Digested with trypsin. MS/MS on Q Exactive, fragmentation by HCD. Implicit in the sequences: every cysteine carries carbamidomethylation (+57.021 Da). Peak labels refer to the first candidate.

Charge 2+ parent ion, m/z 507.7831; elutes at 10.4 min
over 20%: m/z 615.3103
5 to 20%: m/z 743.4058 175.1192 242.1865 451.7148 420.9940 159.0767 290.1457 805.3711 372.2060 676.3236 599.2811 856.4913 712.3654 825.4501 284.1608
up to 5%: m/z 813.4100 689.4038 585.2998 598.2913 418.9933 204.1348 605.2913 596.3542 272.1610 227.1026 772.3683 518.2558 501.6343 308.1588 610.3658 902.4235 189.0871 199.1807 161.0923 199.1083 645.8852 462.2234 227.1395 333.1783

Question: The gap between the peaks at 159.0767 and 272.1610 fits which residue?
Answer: The peaks are 113.0843 apart, matching leucine or isoleucine (L/I) with residue mass 113.0841.

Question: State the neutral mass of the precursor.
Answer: In daltons, 1013.552, from (m/z − 1.00728) × 2.

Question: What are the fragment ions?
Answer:
175.1192 → y1
290.1457 → y2
518.2558 → y4
615.3103 → y5
308.1588 → y5++
743.4058 → y6
372.2060 → y6++
856.4913 → y7
159.0767 → b2
272.1610 → b3
242.1865 → LK internal

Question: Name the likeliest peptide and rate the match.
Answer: SALKPVEDR
Match confidence: 0.99